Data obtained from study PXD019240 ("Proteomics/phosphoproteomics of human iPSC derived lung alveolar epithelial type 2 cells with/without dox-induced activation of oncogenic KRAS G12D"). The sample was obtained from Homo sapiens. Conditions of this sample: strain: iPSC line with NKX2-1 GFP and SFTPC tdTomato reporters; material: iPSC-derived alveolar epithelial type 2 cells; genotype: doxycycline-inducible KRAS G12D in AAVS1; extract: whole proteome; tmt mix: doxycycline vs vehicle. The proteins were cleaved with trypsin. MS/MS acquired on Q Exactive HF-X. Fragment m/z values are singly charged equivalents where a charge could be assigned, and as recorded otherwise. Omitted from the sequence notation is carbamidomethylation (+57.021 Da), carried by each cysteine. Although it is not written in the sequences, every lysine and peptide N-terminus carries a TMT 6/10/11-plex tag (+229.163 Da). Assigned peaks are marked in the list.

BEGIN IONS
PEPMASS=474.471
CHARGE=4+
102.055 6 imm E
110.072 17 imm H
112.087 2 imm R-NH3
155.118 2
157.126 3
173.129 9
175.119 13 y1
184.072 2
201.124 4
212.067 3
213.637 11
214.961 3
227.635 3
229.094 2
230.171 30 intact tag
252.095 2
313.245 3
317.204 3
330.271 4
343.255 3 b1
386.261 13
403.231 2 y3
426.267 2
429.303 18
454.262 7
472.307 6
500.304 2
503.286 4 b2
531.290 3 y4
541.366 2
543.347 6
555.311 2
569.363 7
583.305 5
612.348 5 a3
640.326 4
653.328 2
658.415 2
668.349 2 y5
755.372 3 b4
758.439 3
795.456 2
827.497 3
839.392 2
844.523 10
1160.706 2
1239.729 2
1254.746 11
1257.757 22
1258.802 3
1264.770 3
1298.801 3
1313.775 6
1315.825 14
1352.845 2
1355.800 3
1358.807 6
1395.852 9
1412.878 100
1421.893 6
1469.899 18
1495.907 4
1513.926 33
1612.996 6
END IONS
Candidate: LCHDNNEDHQLDR
Posterior probability: 90%
Modified residues: only the fixed ones | Calculated mass: 1893.8591 Da | Explained intensity: 18% | Bond coverage: 7 of 12 | Source protein: RING finger and CHY zinc finger domain-containing protein 1 (RCHY1, Q96PM5) | Species: Homo sapiens | Observed mass: 1893.855 Da | Residues whose order the peaks leave open: H3-D4, N5-D8, L11-D12